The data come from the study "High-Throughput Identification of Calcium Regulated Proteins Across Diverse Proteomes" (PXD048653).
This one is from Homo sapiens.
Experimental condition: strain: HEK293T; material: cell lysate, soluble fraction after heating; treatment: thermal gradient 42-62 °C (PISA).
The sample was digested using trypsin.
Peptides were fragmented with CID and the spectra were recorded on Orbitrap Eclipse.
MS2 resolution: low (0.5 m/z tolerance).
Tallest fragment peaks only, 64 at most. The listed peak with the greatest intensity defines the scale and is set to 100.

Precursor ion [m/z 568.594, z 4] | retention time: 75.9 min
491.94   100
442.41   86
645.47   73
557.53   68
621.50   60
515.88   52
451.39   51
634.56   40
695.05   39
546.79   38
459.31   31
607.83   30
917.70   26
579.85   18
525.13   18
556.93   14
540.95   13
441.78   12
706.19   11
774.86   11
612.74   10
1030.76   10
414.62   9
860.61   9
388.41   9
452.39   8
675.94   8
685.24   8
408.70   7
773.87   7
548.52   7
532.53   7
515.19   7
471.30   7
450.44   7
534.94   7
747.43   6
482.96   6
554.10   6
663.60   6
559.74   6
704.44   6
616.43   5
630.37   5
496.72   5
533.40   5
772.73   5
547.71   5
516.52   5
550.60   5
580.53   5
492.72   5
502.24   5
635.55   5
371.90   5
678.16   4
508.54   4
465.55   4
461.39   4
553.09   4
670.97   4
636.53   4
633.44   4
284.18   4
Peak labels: y2++ (442.41), b6-H2O++ (450.44), y1 (451.39), y1 iso1 (452.39), b6++ (459.31), y3++ (491.94), b7++ (515.88), y9+++ (546.79), y4++ (557.53), y5++ (621.50), b3 (634.56), b3 iso1 (635.55), b9++ (645.47), y6++ (678.16), b10++ (695.05), b5 (860.61), b6 (917.70), b7 (1030.76)
Best candidate: (+304.21)-EVTPEGLQMVK(+304.21)K(+304.21) [almost certain]
PTMs: a TMTpro tag on the N-terminus, a TMTpro tag on K11 and a TMTpro tag on K12
Molecular formula: C83[13C]21H178N18[15N]6O28S
Backbone bonds with an ion: 8 of 11
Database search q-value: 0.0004
Source protein: Bifunctional phosphoribosylaminoimidazole carboxylase/phosphoribosylaminoimidazole succinocarboxamide synthetase (PAICS, P22234)
Protein positions: 236-247
Precursor neutral mass: 2270.347 Da